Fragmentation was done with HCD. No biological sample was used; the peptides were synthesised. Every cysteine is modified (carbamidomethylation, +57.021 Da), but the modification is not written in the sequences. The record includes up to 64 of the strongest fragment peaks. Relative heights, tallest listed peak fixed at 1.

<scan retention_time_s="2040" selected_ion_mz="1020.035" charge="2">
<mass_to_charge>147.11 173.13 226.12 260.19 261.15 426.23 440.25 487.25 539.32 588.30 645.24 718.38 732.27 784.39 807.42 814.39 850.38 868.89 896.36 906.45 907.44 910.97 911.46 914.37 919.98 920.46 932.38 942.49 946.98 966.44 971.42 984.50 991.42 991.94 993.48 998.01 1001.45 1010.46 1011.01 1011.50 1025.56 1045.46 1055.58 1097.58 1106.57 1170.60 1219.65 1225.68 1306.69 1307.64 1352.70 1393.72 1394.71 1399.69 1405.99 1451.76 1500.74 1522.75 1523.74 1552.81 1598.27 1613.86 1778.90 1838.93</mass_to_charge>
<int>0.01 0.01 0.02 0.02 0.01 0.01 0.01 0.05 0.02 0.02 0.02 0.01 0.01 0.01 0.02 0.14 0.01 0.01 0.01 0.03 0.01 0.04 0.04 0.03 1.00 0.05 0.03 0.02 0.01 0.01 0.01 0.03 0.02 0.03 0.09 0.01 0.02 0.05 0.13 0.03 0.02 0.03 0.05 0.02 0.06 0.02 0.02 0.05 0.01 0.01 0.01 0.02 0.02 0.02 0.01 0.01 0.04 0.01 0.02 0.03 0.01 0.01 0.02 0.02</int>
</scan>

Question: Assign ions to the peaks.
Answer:
147.11 → y1 +K
261.15 → y2 +N
487.25 → y4 +PE
588.30 → y5 +T
814.39 → y7 +PE
942.49 → y8 +K
1055.58 → y9 +L
1170.60 → y10 +D
1399.69 → y12 +TQ
1500.74 → y13 +T
1613.86 → y14 +L
807.42 → y14++
1838.93 → y16 +PQ
919.98 → y16++
426.23 → b4
539.32 → b5 +L
984.50 → b9
1097.58 → b10 +L
1225.68 → b11 +K
1451.76 → b13 +PE
1552.81 → b14 +T
1778.90 → b16 +PE
946.98 → b17++ +N
910.97 → y16-H2O++
911.46 → y16-NH3++
173.13 → a2
1011.01 → p-H2O++
226.12 → int(PQ)
440.25 → int(PQLT)

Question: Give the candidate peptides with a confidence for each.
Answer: TVPQLTTQDLKPETPENK
Conf.: 99%
Next best: -

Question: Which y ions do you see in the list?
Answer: y1, y2, y4, y5, y7, y8, y9, y10, y12, y13, y14 and y16.

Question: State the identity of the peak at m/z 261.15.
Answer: At m/z 261.15 the ion is y2, which denotes the last 2 residues (NK), charge 1+.

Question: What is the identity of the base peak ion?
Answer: m/z 919.98 is assigned as y16++, that is, the last 16 residues (PQLTTQDLKPETPENK), charge 2+.

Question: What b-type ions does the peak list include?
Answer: b4, b5, b9, b10, b11, b13, b14, b16 and b17.